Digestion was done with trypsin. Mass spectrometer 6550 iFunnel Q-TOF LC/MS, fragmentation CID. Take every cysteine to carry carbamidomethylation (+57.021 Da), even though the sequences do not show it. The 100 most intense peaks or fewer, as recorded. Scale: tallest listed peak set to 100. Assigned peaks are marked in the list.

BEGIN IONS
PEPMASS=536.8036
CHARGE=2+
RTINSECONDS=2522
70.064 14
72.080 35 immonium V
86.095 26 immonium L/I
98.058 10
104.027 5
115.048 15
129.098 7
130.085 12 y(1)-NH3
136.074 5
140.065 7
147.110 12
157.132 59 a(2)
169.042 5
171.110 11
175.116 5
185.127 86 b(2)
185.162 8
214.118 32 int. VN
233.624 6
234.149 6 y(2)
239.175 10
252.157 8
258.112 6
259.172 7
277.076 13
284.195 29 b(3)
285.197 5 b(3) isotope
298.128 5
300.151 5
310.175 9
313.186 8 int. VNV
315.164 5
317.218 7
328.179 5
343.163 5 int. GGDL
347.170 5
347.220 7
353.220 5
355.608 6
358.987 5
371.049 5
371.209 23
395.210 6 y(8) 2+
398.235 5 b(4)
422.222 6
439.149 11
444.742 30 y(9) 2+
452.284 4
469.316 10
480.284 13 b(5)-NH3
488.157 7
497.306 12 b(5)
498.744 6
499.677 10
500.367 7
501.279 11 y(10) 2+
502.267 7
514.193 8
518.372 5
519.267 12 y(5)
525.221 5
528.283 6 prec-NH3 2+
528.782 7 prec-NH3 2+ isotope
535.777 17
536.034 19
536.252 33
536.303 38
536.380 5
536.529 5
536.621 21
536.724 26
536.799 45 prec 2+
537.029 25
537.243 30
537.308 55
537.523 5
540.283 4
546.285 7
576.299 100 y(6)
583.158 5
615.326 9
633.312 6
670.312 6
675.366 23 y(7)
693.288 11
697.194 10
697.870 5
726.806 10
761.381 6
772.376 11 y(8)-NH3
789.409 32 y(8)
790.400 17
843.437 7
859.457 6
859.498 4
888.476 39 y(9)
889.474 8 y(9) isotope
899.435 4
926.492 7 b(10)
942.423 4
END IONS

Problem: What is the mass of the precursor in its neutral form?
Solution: M = (m/z − 1.00728) × 2 = 1071.593 Da.

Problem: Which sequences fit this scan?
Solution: ALVNVGGDLSK
Assignment confidence: almost certain, 99%

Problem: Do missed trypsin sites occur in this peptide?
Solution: The peptide contains none.

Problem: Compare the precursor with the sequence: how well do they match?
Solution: m/z (calc) = 536.8035; error = +0.2 ppm.

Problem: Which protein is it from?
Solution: transaldolase (L484_019027, W9RGJ1, Morus notabilis), residues 144 to 154.